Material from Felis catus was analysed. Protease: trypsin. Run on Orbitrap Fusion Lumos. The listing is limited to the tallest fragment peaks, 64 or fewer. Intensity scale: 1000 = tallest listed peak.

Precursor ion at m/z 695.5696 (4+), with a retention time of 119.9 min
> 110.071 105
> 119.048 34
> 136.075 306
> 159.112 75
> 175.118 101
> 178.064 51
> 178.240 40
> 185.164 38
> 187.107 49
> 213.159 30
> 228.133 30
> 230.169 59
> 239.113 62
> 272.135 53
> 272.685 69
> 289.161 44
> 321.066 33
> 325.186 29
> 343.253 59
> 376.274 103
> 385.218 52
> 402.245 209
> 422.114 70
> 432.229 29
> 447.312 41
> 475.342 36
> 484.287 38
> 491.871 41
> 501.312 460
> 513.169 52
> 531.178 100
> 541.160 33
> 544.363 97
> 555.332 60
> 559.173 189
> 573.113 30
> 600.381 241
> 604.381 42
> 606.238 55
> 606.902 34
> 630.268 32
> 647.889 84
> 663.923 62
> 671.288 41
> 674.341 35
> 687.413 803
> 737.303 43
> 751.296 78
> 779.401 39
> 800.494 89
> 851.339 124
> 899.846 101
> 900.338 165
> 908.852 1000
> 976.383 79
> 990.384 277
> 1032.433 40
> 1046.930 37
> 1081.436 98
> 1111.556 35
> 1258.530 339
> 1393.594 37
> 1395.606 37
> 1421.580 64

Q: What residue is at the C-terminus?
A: R, arginine.

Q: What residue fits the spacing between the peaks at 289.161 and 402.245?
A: The gap equals 113.084 and corresponds to leucine or isoleucine (L/I), which has a residue mass of 113.084.

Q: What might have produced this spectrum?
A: C(+57.02)C(+57.02)THPEAERLSC(+57.02)AEDYLSVVLNR
ID confidence: 99%
Close rivals: none close

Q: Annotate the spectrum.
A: 175.118 [y1]; 289.161 [y2]; 402.245 [y3]; 501.312 [y4]; 600.381 [y5]; 687.413 [y6]; 800.494 [y7]; 321.066 [b2]; 422.114 [b3]; 559.173 [b4]; 671.288 [b11^2]; 751.296 [b12^2]; 851.339 [b14^2]; 908.852 [b15^2]; 606.238 [b15^3]; 990.384 [b16^2]; 1046.930 [b17^2]; 272.135 [y2-17]; 385.218 [y3-17]; 484.287 [y4-17]; 541.160 [b4-18]; 899.846 [b15-18^2]; 900.338 [b15-17^2]; 1081.436 [b18-18^2]; 531.178 [a4]; 159.112 [internal-SV-28]; 185.164 [internal-VL-28]; 187.107 [internal-SV]; 213.159 [internal-VL]; 228.133 [internal-LN]; 239.113 [internal-TH]; 110.071 [imm H]; 136.075 [imm Y]